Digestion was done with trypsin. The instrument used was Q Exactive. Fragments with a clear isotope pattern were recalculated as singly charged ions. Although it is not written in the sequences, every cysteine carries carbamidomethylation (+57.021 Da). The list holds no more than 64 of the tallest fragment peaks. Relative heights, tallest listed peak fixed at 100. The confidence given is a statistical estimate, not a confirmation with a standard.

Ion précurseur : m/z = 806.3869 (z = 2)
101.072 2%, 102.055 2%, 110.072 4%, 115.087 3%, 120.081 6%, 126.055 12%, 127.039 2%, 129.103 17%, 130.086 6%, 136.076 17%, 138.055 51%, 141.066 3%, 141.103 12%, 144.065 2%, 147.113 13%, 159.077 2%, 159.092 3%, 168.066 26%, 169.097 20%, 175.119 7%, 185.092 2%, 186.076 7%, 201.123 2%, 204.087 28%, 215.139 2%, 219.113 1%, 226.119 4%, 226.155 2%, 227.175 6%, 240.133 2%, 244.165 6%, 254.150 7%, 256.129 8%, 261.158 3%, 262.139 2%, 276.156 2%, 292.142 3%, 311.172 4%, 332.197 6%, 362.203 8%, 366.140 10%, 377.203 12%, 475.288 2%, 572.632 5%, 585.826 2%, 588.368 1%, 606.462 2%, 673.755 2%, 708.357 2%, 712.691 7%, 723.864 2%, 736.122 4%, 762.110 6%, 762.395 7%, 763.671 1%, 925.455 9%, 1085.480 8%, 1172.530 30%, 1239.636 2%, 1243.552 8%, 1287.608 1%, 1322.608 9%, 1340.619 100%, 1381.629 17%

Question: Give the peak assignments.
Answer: 147.113 [y1 +K]; 276.156 [y2 +E]; 377.203 [y3 +T]; 762.395 [y7]; 925.455 [y8 +Y]; 1085.480 [y9 +C]; 1172.530 [y10 +S]; 1243.552 [y11 +A]; 1340.619 [y12 +P]; 159.077 [b2 +GT]; 129.103 [y1-H2O]; 130.086 [y1-NH3]; 1322.608 [y12-H2O]; 141.066 [b2-H2O]; 254.150 [b3-H2O]; 244.165 [a3]; 141.103 [int PA-CO]; 169.097 [int PA]; 201.123 [int TV]; 215.139 [int TI]; 256.129 [int PAS]; 102.055 [imm(E)]; 136.076 [imm(Y)]

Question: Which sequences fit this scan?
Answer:
- GTIPASCYANTVTEK - firm

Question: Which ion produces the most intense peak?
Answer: m/z 1340.619 is assigned as y12, that is, the last 12 residues (PASCYANTVTEK), charge 1+.